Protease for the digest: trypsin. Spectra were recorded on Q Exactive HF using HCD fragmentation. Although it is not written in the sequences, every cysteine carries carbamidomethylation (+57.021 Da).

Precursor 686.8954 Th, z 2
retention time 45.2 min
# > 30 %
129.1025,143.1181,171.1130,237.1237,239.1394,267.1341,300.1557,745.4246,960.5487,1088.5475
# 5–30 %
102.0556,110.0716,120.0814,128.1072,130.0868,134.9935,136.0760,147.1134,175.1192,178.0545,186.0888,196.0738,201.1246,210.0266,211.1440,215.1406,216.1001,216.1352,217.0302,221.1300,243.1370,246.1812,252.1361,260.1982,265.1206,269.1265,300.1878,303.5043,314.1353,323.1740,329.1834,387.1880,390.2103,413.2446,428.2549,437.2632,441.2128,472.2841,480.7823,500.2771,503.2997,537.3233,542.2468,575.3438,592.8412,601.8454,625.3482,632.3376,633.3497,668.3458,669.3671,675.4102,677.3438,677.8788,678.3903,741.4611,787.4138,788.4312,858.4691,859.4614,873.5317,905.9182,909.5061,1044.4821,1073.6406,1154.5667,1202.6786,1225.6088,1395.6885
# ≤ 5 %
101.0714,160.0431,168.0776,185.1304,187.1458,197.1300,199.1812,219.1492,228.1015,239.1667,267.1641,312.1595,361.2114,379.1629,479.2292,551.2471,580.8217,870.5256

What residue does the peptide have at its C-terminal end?
Arginine, written R.

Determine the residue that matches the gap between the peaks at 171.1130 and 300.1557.
A gap of 129.0427 fits glutamate (E), residue mass 129.0426.

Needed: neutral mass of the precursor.
The value is 1371.776 Da, the product of (m/z − 1.00728) and 2.

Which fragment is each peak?
101.0714 immonium Q
102.0556 immonium E
143.1181 a2
171.1130 b2
175.1192 y1
300.1557 b3
329.1834 internal LSQ
390.2103 y3
413.2446 b4
428.2549 y7-H2O²⁺
437.2632 y7²⁺
480.7823 y8²⁺
500.2771 b5
503.2997 y4
537.3233 y9²⁺
592.8412 y10-H2O²⁺
601.8454 y10²⁺
632.3376 y5
677.8788 precursor-H2O²⁺
678.3903 precursor-NH3²⁺
741.4611 b7
745.4246 y6
873.5317 y7
960.5487 y8
1073.6406 y9
1202.6786 y10

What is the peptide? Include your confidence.
GIEISKLELSQR, firm, 99%

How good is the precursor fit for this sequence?
theoretical_mz=686.8934; error=+3.0 ppm.

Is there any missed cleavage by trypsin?
1 missed: after K6.

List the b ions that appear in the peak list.
b2, b3, b4, b5 and b7.

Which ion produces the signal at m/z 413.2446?
The ion at m/z 413.2446 is b4, corresponding to the first 4 residues (GIEI), charge 1+.